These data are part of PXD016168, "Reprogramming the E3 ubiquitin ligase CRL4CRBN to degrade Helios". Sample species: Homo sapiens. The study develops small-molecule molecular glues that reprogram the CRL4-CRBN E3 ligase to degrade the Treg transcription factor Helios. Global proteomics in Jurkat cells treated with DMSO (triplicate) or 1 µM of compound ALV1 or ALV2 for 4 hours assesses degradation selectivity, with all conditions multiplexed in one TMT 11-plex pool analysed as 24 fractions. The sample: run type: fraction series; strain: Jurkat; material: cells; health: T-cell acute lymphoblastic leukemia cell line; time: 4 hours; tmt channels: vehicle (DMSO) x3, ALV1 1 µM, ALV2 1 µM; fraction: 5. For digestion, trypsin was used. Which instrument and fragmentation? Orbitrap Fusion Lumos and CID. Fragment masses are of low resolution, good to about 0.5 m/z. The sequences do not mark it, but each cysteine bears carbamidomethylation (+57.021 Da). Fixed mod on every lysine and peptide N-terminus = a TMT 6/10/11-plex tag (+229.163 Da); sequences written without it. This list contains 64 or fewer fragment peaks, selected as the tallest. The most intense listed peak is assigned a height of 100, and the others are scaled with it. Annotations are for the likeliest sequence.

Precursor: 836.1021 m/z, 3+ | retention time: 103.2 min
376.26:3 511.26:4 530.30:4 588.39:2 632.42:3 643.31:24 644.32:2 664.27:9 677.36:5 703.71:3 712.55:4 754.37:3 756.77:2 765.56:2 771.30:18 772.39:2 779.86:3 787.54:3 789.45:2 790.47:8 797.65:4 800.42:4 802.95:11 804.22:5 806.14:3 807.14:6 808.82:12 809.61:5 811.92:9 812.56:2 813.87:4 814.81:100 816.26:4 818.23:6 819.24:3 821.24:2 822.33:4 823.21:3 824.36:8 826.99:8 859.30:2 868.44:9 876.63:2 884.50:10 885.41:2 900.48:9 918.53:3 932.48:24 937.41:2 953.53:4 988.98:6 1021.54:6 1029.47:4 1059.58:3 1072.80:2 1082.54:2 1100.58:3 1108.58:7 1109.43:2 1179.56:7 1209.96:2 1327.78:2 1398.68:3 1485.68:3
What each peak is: y(6) (643.31), y(7) +Q (771.30), y(8) +I (884.50), y(9) +H (1021.54), y(9)++ (511.26), y(10) +S (1108.58), y(11) +A (1179.56), b(5) (677.36), b(6) +I (790.47), b(7) +Y (953.53), b(8) +M(ox) (1100.58), b(10) +NL (1327.78), b(10)++ (664.27), b(11) +A (1398.68), b(12) +S (1485.68), b(13)++ +H (811.92), b(14)++ +I (868.44), b(15)++ +Q (932.48), y(7)-NH3 (754.37), b(8)-H2O (1082.54), b(13)-H2O++ (802.95), y(6) M+1 (644.32), y(8) M+1 (885.41), y(10) M+1 (1109.43)
Proposed sequence: TTSSAIYM(ox)NLASHIQPGTVNR
Estimated confidence: high
Molecular formula: C104[13C]4H177N30[15N]O35S | Monoisotopic mass: 2505.2849 Da | Matched intensity: 42% | Backbone bonds with an ion: 10 of 20 | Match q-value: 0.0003 | Precursor neutral mass: 2505.284 Da